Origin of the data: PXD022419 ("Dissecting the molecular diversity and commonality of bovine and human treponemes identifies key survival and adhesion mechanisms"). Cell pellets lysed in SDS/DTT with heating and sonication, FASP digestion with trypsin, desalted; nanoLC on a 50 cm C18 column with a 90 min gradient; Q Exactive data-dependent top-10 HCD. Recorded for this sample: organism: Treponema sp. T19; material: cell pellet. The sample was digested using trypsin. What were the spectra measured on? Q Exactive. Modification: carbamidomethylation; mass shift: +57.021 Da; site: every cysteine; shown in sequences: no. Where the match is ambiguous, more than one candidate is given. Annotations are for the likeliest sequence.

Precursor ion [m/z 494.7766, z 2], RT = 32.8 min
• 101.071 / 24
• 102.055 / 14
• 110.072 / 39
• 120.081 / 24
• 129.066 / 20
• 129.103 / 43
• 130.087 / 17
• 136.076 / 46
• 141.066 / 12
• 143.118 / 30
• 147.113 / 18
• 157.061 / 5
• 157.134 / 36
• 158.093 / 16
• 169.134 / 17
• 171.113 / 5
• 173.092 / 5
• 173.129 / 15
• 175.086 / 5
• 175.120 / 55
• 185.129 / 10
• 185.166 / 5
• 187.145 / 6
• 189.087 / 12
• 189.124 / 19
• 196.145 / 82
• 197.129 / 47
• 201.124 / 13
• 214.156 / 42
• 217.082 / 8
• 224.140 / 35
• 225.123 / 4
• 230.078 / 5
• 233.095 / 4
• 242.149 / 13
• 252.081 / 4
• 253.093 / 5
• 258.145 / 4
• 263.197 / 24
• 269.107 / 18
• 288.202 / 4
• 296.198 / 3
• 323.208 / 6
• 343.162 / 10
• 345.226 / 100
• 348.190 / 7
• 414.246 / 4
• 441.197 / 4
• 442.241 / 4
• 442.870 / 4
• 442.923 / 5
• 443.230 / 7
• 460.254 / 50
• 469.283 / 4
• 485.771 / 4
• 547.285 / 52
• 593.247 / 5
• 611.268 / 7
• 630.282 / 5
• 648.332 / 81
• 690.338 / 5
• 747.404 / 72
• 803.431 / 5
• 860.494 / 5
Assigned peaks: 175.120 (y1), 288.202 (y2), 345.226 (y3), 460.254 (y4), 547.285 (y5), 648.332 (y6), 747.404 (y7), 860.494 (y8), 242.149 (b2), 158.093 (y1-NH3), 442.241 (y4-H2O), 443.230 (y4-NH3), 224.140 (b2-H2O), 225.123 (b2-NH3), 323.208 (b3-H2O), 101.071 (a1), 214.156 (a2), 485.771 (precursor-H2O++), 143.118 (int(GL-CO)), 171.113 (int(GL)), 173.129 (int(VT-CO)), 189.087 (int(TS)), 201.124 (int(VT))
Putative peptide: QLVTSN[Deamidated]GLR
Confidence: confident
Lower-ranked matches: nothing close
Modifications: deamidation on N6
Chemical formula: C41H73N13O15
Calculated mass: 987.5349 Da
Error: +3.8 ppm
Explained intensity: 51%
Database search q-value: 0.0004
Neutral mass: 987.539 Da
Residues the ladder does not order: none